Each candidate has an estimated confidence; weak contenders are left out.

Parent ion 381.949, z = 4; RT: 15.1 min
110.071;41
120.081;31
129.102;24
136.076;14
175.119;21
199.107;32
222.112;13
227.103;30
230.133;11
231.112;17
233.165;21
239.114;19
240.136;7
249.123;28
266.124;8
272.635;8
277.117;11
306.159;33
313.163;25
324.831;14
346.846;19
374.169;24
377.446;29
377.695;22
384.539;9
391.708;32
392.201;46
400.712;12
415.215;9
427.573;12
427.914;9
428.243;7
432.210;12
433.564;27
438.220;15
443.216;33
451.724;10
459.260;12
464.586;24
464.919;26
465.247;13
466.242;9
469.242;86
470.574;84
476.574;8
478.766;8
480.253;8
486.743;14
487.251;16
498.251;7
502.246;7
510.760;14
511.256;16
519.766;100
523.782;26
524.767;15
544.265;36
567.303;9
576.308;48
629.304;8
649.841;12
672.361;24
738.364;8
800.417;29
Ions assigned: 175.119 = y1 | 306.159 = y2 | 443.216 = y3 | 222.112 = y3 2+ | 544.265 = y4 | 272.635 = y4 2+ | 672.361 = y5 | 800.417 = y6 | 400.712 = y6 2+ | 469.242 = y7 2+ | 313.163 = y7 3+ | 519.766 = y8 2+ | 346.846 = y8 3+ | 576.308 = y9 2+ | 384.539 = y9 3+ | 649.841 = y10 2+ | 433.564 = y10 3+ | 476.574 = y11 3+ | 227.103 = b2 | 374.169 = b3 | 487.251 = b4 | 391.708 = y6-H2O 2+ | 392.201 = y6-NH3 2+ | 510.760 = y8-H2O 2+ | 511.256 = y8-NH3 2+ | 567.303 = y9-H2O 2+ | 199.107 = a2 | 459.260 = a4 | 377.446 = p-H2O 4+ | 377.695 = p-NH3 4+ | 239.114 = int TH | 249.123 = int EF-CO | 266.124 = int HQ | 277.117 = int EF | 480.253 = int ITHQ | 498.251 = int KTHM | 110.071 = Imm-H | 120.081 = Imm-F
Best hit: PEFITHQKTHMR
Probability: 99%
Modified residues: none
Elemental formula: C67H105N21O18S
Intensity explained: 70%
Observed mass: 1523.767 Da
Order not shown by the fragments: none

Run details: Experimental condition: run type: standard. The method of fragmentation was HCD. Sample: chemically synthesised peptides.